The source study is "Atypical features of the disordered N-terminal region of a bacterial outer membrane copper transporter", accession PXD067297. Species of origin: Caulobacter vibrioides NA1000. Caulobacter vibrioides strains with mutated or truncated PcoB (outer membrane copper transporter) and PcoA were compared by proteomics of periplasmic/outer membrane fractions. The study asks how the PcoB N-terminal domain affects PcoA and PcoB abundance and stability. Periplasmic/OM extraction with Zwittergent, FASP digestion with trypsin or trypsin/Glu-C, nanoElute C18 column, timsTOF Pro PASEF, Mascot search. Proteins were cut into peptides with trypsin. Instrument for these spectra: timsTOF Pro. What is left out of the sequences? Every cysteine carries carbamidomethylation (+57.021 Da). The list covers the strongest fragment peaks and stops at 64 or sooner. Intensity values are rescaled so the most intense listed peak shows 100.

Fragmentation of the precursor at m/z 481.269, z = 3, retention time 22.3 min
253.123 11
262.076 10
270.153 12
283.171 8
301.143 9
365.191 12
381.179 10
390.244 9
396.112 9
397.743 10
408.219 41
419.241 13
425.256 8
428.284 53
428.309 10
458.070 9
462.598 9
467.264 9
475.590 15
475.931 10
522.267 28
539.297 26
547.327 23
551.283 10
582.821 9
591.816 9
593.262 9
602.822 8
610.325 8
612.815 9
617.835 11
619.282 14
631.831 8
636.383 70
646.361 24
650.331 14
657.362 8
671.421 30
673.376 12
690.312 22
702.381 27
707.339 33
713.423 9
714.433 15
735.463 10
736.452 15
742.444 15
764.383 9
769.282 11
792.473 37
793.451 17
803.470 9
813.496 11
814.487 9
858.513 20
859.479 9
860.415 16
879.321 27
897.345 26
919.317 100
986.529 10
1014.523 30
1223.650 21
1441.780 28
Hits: unidentified
Observed mass: 1440.785 Da